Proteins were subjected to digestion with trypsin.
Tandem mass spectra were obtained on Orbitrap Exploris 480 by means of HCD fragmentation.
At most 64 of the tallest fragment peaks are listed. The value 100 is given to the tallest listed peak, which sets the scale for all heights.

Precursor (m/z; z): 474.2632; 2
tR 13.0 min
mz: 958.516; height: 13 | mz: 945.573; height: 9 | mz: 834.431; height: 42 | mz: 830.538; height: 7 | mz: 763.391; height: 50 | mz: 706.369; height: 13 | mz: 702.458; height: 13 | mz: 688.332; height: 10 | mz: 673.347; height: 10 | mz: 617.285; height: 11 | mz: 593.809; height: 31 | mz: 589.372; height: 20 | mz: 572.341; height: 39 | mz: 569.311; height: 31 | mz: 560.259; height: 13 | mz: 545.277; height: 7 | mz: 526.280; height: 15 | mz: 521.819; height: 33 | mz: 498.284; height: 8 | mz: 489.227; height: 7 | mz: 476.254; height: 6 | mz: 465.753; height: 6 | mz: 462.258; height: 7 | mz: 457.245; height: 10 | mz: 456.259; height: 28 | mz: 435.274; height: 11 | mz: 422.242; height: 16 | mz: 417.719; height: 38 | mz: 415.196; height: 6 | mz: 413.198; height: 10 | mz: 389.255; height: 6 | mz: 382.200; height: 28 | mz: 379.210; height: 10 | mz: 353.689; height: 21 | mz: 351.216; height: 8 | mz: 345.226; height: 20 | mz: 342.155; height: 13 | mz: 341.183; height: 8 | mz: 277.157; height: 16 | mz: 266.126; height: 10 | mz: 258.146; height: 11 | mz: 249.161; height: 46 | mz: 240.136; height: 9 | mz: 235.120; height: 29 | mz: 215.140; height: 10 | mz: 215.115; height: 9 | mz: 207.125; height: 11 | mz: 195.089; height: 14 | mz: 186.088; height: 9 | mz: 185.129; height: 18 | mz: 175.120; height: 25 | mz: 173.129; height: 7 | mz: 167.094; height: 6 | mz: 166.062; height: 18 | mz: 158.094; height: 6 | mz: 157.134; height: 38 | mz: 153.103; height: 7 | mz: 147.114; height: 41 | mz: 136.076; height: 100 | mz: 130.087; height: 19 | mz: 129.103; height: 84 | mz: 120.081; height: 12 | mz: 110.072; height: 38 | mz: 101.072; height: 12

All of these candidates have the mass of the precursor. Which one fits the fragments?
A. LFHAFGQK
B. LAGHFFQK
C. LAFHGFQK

B

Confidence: 99%
Peak assignments: [(129.103, "y1-H2O+"), (763.391, "y6+"), (834.431, "y7+"), (147.114, "y1+"), (417.719, "y7++"), (110.072, "H immonium"), (157.134, "a2+"), (569.311, "y4+"), (382.200, "y6++"), (353.689, "y5++"), (130.087, "y1-NH3+"), (185.129, "b2+"), (422.242, "y3+"), (526.280, "b5+"), (706.369, "y5+"), (342.155, "internal GHF"), (120.081, "F immonium"), (101.072, "Q immonium"), (258.146, "y2-NH3+"), (673.347, "b6+"), (266.126, "internal AGH"), (379.210, "b4+"), (413.198, "internal AGHF"), (351.216, "a4+"), (498.284, "a5+"), (489.227, "internal GHFF"), (465.753, "prec-NH3++")]
Looks chimeric with: YLTPDKISINKK, charge 3, m/z 473.95; its peaks: b2+ 277.157, y3+ 389.255, y5+ 589.372, y6+ 702.458, y8+ 945.573